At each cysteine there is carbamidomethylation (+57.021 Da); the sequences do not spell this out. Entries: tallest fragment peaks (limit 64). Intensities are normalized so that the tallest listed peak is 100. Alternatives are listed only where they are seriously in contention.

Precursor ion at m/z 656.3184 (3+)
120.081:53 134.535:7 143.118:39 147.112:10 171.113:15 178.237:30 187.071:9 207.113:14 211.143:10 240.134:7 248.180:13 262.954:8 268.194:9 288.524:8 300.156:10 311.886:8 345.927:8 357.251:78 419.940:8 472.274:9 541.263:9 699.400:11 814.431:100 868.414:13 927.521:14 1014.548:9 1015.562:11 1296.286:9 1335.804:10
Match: GISFGNDDFSIDNLDPLK 0.90
Modified residues: none
Chemical formula: C87H131N21O31
Matched intensity: 66%
Observed mass: 1965.933 Da
Residues whose order the peaks leave open: G1-I2, S3-F9, N13-L14, P16-L17
Explained peaks:
F immonium	120.08
a2	143.12
y1	147.11
b2	171.11
internal PL	211.14
b3-18	240.13
y3	357.25
y4	472.27
y6	699.40
y7	814.43
y8	927.52
y9	1014.55

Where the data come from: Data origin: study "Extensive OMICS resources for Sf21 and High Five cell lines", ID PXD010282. The study covers Spodoptera frugiperda and Trichoplusia ni. Sample details: strain: High Five; material: cells; extract: tryptic peptides, high pH reversed-phase prefractionated; method: MaxQuant Andromeda peak list, HCD FTMS. Cleavage enzyme: trypsin. Note that fragments of known charge are reported as if singly charged.